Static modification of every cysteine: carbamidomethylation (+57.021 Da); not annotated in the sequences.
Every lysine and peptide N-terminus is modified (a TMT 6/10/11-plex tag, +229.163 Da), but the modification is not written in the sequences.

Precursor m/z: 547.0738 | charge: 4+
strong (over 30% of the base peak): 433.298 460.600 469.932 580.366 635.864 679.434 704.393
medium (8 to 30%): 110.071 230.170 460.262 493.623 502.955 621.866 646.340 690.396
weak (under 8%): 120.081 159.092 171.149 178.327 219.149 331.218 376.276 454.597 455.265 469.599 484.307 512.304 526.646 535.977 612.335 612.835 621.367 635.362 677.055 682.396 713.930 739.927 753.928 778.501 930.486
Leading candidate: TEWLD(-18.01)GKHVVFGK (fairly confident)
Formula: C95[13C]12H164N21[15N]3O24
Monoisotopic mass: 2184.2664 Da
Precursor error: -0.1 ppm
Cleavages seen: 10 of 12
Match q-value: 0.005
Protein: Peptidyl-prolyl cis-trans isomerase A (PPIA, P62937)
Order not shown by the fragments: D5-K7
Matched peaks: 635.864 = b7(2+), 580.366 = y3, 469.932 = b8(3+), 679.434 = y4, 704.393 = b8(2+), 433.298 = y2, 110.071 = imm. H, 230.170 = cleaved tag, 460.262 = b2, 502.955 = b9(3+), 646.340 = b3, 376.276 = y1, 778.501 = y5, 535.977 = b10(3+), 512.304 = D(-18.01)GK internal, 753.928 = b9(2+), 120.081 = imm. F, 159.092 = imm. W, 713.930 = y9(2+), 331.218 = b1

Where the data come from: The material is from Homo sapiens. Sample details: material: cultured cells. Digested with trypsin. Mass spectrometer Orbitrap Fusion Lumos, fragmentation HCD.